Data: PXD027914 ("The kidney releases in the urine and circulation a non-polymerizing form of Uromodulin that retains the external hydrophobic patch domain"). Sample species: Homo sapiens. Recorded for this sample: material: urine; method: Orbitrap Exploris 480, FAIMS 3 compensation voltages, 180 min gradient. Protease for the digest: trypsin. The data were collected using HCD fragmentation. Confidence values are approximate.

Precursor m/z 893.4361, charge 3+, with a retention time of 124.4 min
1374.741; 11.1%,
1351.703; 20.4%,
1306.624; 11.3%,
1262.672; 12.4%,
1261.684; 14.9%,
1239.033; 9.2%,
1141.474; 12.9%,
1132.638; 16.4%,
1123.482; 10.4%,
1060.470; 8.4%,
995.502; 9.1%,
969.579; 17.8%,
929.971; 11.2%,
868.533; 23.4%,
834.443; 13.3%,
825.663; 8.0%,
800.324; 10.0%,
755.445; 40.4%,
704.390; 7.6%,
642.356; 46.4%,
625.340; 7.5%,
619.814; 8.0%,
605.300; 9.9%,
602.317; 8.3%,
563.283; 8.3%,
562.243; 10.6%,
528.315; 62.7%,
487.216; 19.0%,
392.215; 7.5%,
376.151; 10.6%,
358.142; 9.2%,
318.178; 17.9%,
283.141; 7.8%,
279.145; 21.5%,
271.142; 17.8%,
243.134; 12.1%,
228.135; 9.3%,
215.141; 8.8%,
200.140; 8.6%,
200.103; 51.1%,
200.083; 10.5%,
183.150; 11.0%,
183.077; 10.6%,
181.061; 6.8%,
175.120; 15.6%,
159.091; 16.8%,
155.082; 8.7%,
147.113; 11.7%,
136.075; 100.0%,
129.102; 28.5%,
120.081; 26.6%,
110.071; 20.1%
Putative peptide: AQATDPDSGPNSYIEYTLLNPLGNK, probability 99%
Mods: none | Molecular formula: C117H180N30O42 | Theoretical neutral mass: 2677.2871 Da | Protein's organism: Homo sapiens | Measured neutral mass: 2677.286 Da | Residues the ladder does not order: A1-Q2, T4-D5, P6-S12, Y13-I14, P21-L22, G23-N24
Fragment matches:
129.102: y1-H2O+
136.075: immonium Y
147.113: y1+
155.082: int. GP
183.077: b2-NH3+
200.103: b2+
200.140: int. LN-CO
215.141: int. TL
228.135: int. LN
243.134: int. IE
271.142: b3+
318.178: y3+
487.216: b5+
528.315: y5+
625.340: y6-NH3+
642.356: y6+
755.445: y7+
868.533: y8+
969.579: y9+
1123.482: b12-H2O+
1132.638: y10+
1141.474: b12+
1261.684: y11+